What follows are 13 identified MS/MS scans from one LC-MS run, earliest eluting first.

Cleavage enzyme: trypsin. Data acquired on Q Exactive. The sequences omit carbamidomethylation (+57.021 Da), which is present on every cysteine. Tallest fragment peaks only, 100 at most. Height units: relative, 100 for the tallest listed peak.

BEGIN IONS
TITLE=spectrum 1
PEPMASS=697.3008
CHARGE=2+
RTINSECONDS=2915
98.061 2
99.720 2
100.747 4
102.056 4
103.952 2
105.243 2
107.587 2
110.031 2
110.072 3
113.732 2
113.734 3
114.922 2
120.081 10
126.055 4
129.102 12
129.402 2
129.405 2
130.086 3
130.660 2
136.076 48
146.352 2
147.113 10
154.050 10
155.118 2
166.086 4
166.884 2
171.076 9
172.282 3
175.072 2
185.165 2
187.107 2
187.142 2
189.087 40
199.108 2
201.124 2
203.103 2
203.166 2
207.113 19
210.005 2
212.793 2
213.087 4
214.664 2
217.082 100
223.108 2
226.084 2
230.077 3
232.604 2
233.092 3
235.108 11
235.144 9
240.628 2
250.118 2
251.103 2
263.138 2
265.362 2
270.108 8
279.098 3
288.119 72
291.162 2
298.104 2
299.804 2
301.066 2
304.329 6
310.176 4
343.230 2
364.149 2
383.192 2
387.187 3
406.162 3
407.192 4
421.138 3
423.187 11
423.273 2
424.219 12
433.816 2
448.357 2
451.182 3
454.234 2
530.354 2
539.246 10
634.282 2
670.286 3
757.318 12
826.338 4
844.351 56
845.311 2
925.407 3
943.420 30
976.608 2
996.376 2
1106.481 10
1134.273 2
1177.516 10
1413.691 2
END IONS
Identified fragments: y1 +K (147.11), y2 +Y (310.18), y3 +N (424.22), y4 +D (539.25), y5 +M (670.29), y6 +S (757.32), y7 +S (844.35), y8 +V (943.42), y9 +Y (1106.48), y10 +A (1177.52), b2 +SE (217.08), b3 +A (288.12), b4 +Y (451.18), y1-H2O (129.10), y1-NH3 (130.09), y3-NH3 (407.19), y7-H2O (826.34), y8-H2O (925.41), b3-H2O (270.11), a2 (189.09), a4 (423.19), int(SS) (175.07), int(VS) (187.11), int(AY-CO) (207.11), int(DN) (230.08), int(AY) (235.11), int(YV-CO) (235.14), int(YV) (263.14), int(EAY) (364.15), int(SSMD) (421.14), immonium E (102.06), immonium Y (136.08)
Best hit: SEAYVSSMDNYK (high)
Theoretical neutral mass: 1392.5867 Da
Mass error: +0.2 ppm
Matched intensity: 76%
Measured neutral mass: 1392.587 Da
Order not shown by the fragments: S1-E2

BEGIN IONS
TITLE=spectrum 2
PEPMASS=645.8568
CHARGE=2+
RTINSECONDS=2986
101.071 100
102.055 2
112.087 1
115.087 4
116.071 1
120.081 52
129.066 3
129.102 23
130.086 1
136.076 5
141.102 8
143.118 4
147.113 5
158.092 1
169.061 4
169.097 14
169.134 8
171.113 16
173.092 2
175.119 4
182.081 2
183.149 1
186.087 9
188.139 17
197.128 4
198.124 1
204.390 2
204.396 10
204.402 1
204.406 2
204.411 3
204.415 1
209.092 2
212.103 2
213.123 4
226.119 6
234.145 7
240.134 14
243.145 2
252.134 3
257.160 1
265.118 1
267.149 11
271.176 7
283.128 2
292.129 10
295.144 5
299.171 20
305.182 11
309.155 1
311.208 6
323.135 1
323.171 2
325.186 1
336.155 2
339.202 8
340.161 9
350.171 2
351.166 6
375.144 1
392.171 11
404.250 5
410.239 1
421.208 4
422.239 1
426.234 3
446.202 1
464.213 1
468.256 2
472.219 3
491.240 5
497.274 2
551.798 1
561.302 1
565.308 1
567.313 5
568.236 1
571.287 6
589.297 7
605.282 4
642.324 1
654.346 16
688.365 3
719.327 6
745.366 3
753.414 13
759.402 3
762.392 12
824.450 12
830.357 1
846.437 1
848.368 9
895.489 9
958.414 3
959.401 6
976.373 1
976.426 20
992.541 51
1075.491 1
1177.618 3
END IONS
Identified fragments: y1 +K (147.11), y2 +S (234.15), y3 +A (305.18), y4 +V (404.25), y5 +Y (567.31), y6 +S (654.35), y7 +V (753.41), y8 +A (824.45), y9 +A (895.49), y10 +P (992.54), y12 +GQ (1177.62), b2 +IG (171.11), b3 +Q (299.17), y1-H2O (129.10), y1-NH3 (130.09), y11-H2O²⁺ (551.80), a2 (143.12), a3 (271.18), int(PAA) (240.13), int(PAAV) (339.20), int(VSY) (350.17), int(AVSY) (421.21), int(PAAVS) (426.23), int(PAAVSY) (589.30), immonium Q (101.07), immonium Y (136.08)
Best hit: IGQPAAVSYVASK (high)
Theoretical neutral mass: 1289.6980 Da
Mass error: +0.8 ppm
Matched intensity: 50%
Measured neutral mass: 1289.699 Da
Order not shown by the fragments: none

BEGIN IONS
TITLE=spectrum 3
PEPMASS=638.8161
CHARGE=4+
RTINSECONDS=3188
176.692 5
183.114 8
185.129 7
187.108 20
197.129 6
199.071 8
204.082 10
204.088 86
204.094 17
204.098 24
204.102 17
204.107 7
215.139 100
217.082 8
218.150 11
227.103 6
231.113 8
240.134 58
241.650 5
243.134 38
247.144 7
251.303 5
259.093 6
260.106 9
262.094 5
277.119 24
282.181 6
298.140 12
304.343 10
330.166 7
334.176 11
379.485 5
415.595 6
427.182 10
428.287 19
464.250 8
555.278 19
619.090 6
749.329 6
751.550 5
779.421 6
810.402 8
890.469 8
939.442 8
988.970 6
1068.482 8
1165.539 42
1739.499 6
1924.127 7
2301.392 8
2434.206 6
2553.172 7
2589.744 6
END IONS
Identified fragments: y2 +AK (218.15), y3²⁺ +F (183.11), y7 (810.40), y8 +E (939.44), y9 +E (1068.48), y10 +P (1165.54), y17²⁺ (988.97), b2 +IE (243.13), b3 +S (330.17), a2 (215.14), int(PAE) (298.14), int(SVF) (334.18), int(PAEE) (427.18), int(PAEEK) (555.28)
Best hit: IESVFEKPAEEKPEEEQSTFAK (fairly high)
Theoretical neutral mass: 2551.2330 Da
Mass error: +0.9 ppm
Matched intensity: 38%
Measured neutral mass: 2551.235 Da
Order not shown by the fragments: I1-E2, V4-F5, E6-K12, E16-T19, A21-K22

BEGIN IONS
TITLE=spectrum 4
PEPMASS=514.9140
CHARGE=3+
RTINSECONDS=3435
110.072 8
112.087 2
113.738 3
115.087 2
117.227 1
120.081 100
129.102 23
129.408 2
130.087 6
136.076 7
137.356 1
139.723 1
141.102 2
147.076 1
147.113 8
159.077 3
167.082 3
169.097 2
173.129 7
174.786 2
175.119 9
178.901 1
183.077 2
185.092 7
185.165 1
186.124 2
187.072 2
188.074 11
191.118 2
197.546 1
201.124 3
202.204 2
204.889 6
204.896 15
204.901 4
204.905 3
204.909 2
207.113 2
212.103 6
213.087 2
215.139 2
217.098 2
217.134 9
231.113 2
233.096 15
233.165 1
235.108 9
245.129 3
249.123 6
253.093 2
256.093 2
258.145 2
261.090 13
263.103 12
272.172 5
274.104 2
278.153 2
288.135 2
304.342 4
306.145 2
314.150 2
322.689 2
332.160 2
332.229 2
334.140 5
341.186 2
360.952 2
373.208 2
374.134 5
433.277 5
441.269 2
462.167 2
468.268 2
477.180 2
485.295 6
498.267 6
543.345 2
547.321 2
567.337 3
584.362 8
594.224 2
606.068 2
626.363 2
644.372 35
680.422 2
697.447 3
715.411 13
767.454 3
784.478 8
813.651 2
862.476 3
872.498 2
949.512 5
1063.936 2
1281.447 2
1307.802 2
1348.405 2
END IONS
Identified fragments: y1 +K (147.11), y3 +GK (332.23), y4 +T (433.28), y5 +N (547.32), y6 +P (644.37), y6²⁺ (322.69), y7 +A (715.41), y8 +F (862.48), y9 +S (949.51), b2 +ME (261.09), b5 +FDA (594.22), y1-H2O (129.10), y1-NH3 (130.09), y6-H2O (626.36), a2 (233.10), int(AP-CO) (141.10), int(AS) (159.08), int(AP) (169.10), int(GK) (186.12), int(DA) (187.07), int(SF-CO) (207.11), int(PN) (212.10), int(SF-H2O) (217.10), int(SF) (235.11), int(DAS-H2O) (256.09), int(FD) (263.10), int(DAS) (274.10), int(ASF-H2O) (288.14), int(ASF) (306.15), int(FDA) (334.14), int(PNTGK) (498.27), immonium F (120.08)
Best hit: MEFDASFAPNTGKK (high)
Theoretical neutral mass: 1541.7184 Da
Mass error: +1.1 ppm
Matched intensity: 58%
Measured neutral mass: 1541.720 Da
Order not shown by the fragments: M1-E2, F3-A5, G12-K13

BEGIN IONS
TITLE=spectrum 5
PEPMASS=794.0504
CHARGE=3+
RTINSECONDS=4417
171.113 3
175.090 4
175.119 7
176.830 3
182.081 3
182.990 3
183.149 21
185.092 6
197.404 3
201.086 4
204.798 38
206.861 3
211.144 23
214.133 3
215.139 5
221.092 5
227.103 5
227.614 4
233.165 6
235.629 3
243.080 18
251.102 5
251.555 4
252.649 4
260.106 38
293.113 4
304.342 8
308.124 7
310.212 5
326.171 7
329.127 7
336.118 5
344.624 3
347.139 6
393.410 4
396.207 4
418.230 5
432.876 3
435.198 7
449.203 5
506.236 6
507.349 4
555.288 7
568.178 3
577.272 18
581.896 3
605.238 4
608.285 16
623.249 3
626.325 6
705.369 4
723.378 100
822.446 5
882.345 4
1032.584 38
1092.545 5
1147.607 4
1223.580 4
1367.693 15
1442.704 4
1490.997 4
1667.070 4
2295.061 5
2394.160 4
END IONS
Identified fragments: y4 (418.23), y5 +H (555.29), y6 +A (626.33), y7 +P (723.38), y8 +V (822.45), y10 +PL (1032.58), y11 +D (1147.61), y13 +GY (1367.69), b2 +MQ (260.11), b3 +S (347.14), y7-H2O (705.37), b2-NH3 (243.08), b3-H2O (329.13), b8-H2O (882.35), int(IG) (171.11), int(PL-CO) (183.15), int(EA) (201.09), int(PL) (211.14), int(TI) (215.14), int(YG) (221.09), int(SY) (251.10), int(SYG) (308.12), int(PLV) (310.21), int(DPL) (326.17), int(GYD) (336.12), int(PAHE) (435.20), int(IGYD) (449.20), int(PAHEA) (506.24), int(PAHEAA) (577.27)
Best hit: MQSYGMTTIGYDPLVPAHEAAK (fairly high)
Theoretical neutral mass: 2379.1239 Da
Mass error: +2.3 ppm
Matched intensity: 67%
Measured neutral mass: 2379.129 Da
Order not shown by the fragments: M1-Q2, Y4-I9, G10-Y11, P13-L14, E19-K22

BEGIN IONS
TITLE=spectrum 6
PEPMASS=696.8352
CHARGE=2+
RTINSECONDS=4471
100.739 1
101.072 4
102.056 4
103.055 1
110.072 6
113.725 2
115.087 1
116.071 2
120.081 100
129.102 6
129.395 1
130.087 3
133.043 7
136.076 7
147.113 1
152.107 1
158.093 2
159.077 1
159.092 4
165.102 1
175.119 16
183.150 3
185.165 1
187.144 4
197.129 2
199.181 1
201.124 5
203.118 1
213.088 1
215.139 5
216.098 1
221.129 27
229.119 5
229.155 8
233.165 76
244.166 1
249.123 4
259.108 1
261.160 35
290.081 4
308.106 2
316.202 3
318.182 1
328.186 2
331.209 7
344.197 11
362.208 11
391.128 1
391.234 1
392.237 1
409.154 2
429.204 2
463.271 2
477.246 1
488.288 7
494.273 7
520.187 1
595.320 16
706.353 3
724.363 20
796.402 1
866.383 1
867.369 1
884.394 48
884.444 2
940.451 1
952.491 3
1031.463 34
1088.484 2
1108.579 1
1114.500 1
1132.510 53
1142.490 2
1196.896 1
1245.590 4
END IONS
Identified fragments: y1 +R (175.12), y3 +GV (331.21), y4 +Y (494.27), y5 +T (595.32), y6 +E (724.36), y7 +C (884.39), y8 +F (1031.46), y9 +T (1132.51), y10 +L (1245.59), b2 +FL (261.16), b3 +T (362.21), y1-NH3 (158.09), y4-NH3 (477.25), y6-H2O (706.35), y7-H2O (866.38), y7-NH3 (867.37), y9-H2O (1114.50), b3-H2O (344.20), a2 (233.17), int(LT-CO) (187.14), int(LT-H2O) (197.13), int(LT) (215.14), int(TF-CO) (221.13), int(TF) (249.12), int(CE) (290.08), int(FC) (308.11), int(CET) (391.13), int(TFC) (409.15), immonium E (102.06), immonium F (120.08), immonium C(cam) (133.04), immonium Y (136.08)
Best hit: FLTFCETYGVR (high)
Theoretical neutral mass: 1391.6544 Da
Mass error: +1.1 ppm
Matched intensity: 84%
Measured neutral mass: 1391.656 Da
Order not shown by the fragments: G9-V10

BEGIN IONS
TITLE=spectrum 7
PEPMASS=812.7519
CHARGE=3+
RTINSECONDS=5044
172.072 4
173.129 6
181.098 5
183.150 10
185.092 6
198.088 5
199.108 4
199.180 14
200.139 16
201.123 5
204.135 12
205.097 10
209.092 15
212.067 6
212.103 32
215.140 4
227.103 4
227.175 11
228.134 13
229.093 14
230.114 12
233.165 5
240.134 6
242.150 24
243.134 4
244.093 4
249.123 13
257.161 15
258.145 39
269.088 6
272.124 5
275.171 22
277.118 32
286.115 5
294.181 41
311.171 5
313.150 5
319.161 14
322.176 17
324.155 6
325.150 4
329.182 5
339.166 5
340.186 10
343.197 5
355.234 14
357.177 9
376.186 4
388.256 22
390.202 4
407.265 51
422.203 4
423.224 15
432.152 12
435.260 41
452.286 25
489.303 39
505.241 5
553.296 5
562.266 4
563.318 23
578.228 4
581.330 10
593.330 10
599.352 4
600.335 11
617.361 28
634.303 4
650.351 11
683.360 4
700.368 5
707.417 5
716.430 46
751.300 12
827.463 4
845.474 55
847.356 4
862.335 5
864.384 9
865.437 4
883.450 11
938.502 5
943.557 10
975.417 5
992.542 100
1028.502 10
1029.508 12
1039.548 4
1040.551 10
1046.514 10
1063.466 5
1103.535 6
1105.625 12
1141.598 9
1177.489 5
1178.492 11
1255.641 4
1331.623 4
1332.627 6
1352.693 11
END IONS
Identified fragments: y2 +QK (275.17), y3 +L (388.26), y4 +T (489.30), y5 +Q (617.36), y6 +V (716.43), y7 +E (845.47), y8 +F (992.54), y9 +L (1105.63), b2 +EP (227.10), b3 +L (340.19), b5 +LQ (581.33), b8 +STN (883.45), b9 +Y (1046.51), b10 +G (1103.54), b12 +NN (1331.62), y2-H2O (257.16), y2-NH3 (258.15), y5-H2O (599.35), y5-NH3 (600.34), y7-H2O (827.46), b2-H2O (209.09), b3-H2O (322.18), b4-H2O (435.26), b5-H2O (563.32), b6-H2O (650.35), b8-H2O (865.44), b9-H2O (1028.50), a2 (199.11), int(GN) (172.07), int(LL-CO) (199.18), int(NL-CO) (200.14), int(QT-H2O) (212.10), int(TL) (215.14), int(LL) (227.18), int(NL) (228.13), int(NN) (229.09), int(QT) (230.11), int(LQ) (242.15), int(FE-CO) (249.12), int(FE) (277.12), int(GNN) (286.12), int(LQS-H2O) (311.17), int(LQS) (329.18), int(EVQ-H2O) (339.17), int(QTL) (343.20), int(LLQ) (355.23), int(EVQ) (357.18), int(FEV) (376.19), int(LFE) (390.20), int(PLLQ) (452.29), b9-H2O+i (1029.51), b12+i (1332.63)
Best hit: EPLLQSTNYGNNLFEVQTLQK (high)
Theoretical neutral mass: 2435.2333 Da
Mass error: +0.3 ppm
Matched intensity: 68%
Measured neutral mass: 2435.234 Da
Order not shown by the fragments: E1-P2, L4-Q5, S6-N8, Q20-K21
Probably mixed in: GVDPNTTTMLAVFEK (2+, m/z 811.91): b3 (272.12), y3 (423.22), y5 (593.33), y8 (938.50), y9 (1039.55)

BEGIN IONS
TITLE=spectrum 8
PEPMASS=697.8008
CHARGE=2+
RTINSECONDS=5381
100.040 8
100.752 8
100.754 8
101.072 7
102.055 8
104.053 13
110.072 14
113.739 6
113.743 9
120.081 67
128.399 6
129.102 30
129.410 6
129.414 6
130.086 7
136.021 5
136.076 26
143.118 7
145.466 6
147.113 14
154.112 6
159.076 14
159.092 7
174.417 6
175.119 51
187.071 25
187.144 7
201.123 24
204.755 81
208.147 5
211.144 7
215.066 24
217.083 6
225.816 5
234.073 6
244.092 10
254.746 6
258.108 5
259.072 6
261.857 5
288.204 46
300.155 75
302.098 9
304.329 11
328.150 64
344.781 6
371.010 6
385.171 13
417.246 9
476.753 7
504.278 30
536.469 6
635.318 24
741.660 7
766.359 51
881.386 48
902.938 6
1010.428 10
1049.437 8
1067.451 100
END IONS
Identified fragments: y1 +R (175.12), y2 +L (288.20), y3 +E (417.25), y4 +S (504.28), y5 +M (635.32), y6 +M (766.36), y7 +D (881.39), y8 +E (1010.43), y9 +G (1067.45), b1 +[+42.0106]-G (100.04), b2 +D (215.07), b3 +I (328.15), b4 +G (385.17), y9-H2O (1049.44), a2 (187.07), a3 (300.16), int(SE) (217.08), int(GED) (302.10), immonium E (102.06), immonium M (104.05)
Best hit: [+42.0106]-GDIGEDMMSELR (high)
Theoretical neutral mass: 1393.5854 Da
Mass error: +1.2 ppm
Matched intensity: 56%
Measured neutral mass: 1393.587 Da
Order not shown by the fragments: none

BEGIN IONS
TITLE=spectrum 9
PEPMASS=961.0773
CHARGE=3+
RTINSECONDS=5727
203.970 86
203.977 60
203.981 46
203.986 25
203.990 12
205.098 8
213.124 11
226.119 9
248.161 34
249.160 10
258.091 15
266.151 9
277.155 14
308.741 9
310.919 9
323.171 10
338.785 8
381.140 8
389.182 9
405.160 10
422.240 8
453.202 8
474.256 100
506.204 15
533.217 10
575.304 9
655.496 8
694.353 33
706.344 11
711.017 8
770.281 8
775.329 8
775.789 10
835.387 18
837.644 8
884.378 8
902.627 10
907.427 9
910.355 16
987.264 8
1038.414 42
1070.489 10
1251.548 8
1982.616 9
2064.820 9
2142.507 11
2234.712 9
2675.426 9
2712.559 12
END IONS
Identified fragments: y2 +TK (248.16), y4 +PE (474.26), y5 +T (575.30), y6 +M (706.34), y7 +E (835.39), b2 +FG (205.10), b4 +WD (506.20), b7 +PCF (910.36), b8 +Q (1038.41), int(PCF) (405.16), int(PCFQ) (533.22)
Best hit: FGWDPCFQPDGFEQTYAEMTPETK (fairly high)
Theoretical neutral mass: 2880.2047 Da
Mass error: +1.9 ppm
Matched intensity: 33%
Measured neutral mass: 2880.210 Da
Order not shown by the fragments: F1-G2, W3-D4, P5-F7, P9-A17, P21-E22, T23-K24

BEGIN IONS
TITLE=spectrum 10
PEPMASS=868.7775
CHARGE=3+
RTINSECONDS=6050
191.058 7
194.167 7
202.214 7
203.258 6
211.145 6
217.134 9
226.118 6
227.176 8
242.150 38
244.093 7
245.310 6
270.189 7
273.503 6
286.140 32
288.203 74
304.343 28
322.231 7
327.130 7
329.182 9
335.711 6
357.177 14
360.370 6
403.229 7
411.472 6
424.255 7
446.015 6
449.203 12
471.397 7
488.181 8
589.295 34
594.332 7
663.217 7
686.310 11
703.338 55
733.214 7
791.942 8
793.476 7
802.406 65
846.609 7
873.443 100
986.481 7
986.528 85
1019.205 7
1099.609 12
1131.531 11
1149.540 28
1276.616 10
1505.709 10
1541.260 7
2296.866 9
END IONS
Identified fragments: y2 +LR (288.20), y3 +D (403.23), y5 +GE (589.30), y6 +N (703.34), y7 +V (802.41), y8 +A (873.44), y9 +L (986.53), y10 +I (1099.61), b3 +GLA (242.15), b10 (986.48), b11 +Y (1149.54), b15 (1505.71), y6-NH3 (686.31), b11-H2O (1131.53), int(IL) (227.18), int(DQ) (244.09), int(IGD) (286.14), int(IGDA) (357.18), int(YIGD) (449.20)
Best hit: GLAADQTESLYIGDAILAVNGEDLR (fairly high)
Theoretical neutral mass: 2603.3079 Da
Mass error: +1.1 ppm
Matched intensity: 72%
Measured neutral mass: 2603.311 Da
Order not shown by the fragments: G1-A3, A4-L10, I12-A15, G21-E22, L24-R25

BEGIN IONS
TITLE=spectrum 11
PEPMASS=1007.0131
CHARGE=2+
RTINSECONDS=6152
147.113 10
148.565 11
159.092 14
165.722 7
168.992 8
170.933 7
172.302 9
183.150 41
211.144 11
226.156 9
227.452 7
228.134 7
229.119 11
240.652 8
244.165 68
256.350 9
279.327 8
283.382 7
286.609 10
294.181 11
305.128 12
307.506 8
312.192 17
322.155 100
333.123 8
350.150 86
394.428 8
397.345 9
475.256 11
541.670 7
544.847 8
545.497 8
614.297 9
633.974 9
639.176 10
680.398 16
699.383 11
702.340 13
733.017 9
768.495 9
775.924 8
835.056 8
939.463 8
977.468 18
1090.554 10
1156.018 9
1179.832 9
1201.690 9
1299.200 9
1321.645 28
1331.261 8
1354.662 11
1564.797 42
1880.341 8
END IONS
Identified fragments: y1 +K (147.11), y2 +P (244.17), y7 (702.34), y9 +FQ (977.47), y10 +I (1090.55), y12 +TY (1354.66), y14 +PL (1564.80), b2 +WY (350.15), y2-H2O (226.16), a2 (322.16), int(PL-CO) (183.15), int(PL) (211.14), int(PLT-H2O) (294.18), int(PLT) (312.19), int(PLTY) (475.26), immonium W (159.09)
Best hit: WYVPLTYIFQGSAQDPK (high)
Theoretical neutral mass: 2012.0044 Da
Mass error: +3.6 ppm
Matched intensity: 57%
Measured neutral mass: 2012.012 Da
Order not shown by the fragments: W1-Y2, P4-L5, T6-Y7, F9-Q10, G11-D15

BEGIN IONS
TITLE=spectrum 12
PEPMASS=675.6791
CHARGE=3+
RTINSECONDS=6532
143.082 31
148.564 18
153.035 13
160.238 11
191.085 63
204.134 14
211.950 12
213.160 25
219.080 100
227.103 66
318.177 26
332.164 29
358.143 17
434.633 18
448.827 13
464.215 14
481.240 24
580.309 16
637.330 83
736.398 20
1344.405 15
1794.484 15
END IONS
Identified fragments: y2 +GK (204.13), y3 +N (318.18), y4 +Y (481.24), y5 +V (580.31), y6 +G (637.33), y7 +V (736.40), b2 +SM (219.08), b3 +I (332.16), y4-NH3 (464.22), a2 (191.09), int(IV) (213.16), int(PE) (227.10), int(PEM) (358.14)
Best hit: SMIVLPEMIGSMVGVYNGK (fairly high)
Theoretical neutral mass: 2024.0145 Da
Mass error: +0.5 ppm
Matched intensity: 77%
Measured neutral mass: 2024.015 Da
Order not shown by the fragments: S1-M2, V4-M12, G18-K19

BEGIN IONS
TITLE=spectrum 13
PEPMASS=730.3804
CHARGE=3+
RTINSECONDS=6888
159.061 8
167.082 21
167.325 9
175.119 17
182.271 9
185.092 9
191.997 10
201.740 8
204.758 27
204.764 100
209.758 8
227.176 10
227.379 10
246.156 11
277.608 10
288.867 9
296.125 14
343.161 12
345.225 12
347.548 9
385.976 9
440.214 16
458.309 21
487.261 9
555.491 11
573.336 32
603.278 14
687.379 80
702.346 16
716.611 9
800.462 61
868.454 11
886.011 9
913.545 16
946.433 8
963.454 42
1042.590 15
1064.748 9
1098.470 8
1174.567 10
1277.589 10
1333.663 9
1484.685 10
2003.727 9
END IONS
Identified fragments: y1 +R (175.12), y2 +A (246.16), y3 +V (345.23), y4 +L (458.31), y5 +D (573.34), y6 +N (687.38), y7 +L (800.46), y8 +I (913.55), y9 +E (1042.59), b5 (603.28), b6 +V (702.35), b8 +FN (963.45), b8-NH3 (946.43), int(PS-H2O) (167.08), int(PS) (185.09), int(IL) (227.18), int(DVQ) (343.16), int(PDVQ) (440.21)
Best hit: YPDVQVFNPSEILNDLVAR (high)
Theoretical neutral mass: 2188.1164 Da
Mass error: +1.3 ppm
Matched intensity: 54%
Measured neutral mass: 2188.119 Da
Order not shown by the fragments: Y1-Q5, F7-N8, P9-S10